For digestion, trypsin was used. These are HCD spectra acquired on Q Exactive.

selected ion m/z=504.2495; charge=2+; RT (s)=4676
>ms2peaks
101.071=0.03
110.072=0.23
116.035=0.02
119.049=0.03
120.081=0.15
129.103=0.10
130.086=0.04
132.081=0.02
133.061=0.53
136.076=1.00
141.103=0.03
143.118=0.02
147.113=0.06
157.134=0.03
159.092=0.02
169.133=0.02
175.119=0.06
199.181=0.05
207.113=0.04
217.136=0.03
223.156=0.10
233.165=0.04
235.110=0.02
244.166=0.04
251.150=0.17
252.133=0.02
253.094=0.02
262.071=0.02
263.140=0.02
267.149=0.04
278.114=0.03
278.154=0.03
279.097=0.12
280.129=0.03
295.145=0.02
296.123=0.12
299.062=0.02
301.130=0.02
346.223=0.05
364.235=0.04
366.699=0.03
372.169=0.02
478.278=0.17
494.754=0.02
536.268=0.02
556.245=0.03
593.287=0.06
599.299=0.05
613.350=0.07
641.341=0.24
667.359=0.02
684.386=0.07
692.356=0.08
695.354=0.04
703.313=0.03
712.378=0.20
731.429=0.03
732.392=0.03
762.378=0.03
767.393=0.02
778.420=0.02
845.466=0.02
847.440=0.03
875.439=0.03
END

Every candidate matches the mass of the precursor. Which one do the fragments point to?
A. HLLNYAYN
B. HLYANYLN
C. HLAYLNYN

The answer is A, HLLNYAYN. b and y ions that find a matching peak: 8 for A, 4 for B and 5 for C.

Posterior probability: 99%
Peaks accounted for:
imm(H) 110.072
y(1)-NH3 116.035
y(1) 133.061
imm(Y) 136.076
internal YA-CO 207.113
a(2) 223.156
internal YA 235.110
b(2) 251.150
y(2)-H2O 278.114
y(2)-NH3 279.097
y(2) 296.123
b(3)-H2O 346.223
b(3) 364.235
b(4) 478.278
a(5) 613.350
b(5) 641.341
a(6) 684.386
b(6)-NH3 695.354
b(6) 712.378
b(7) 875.439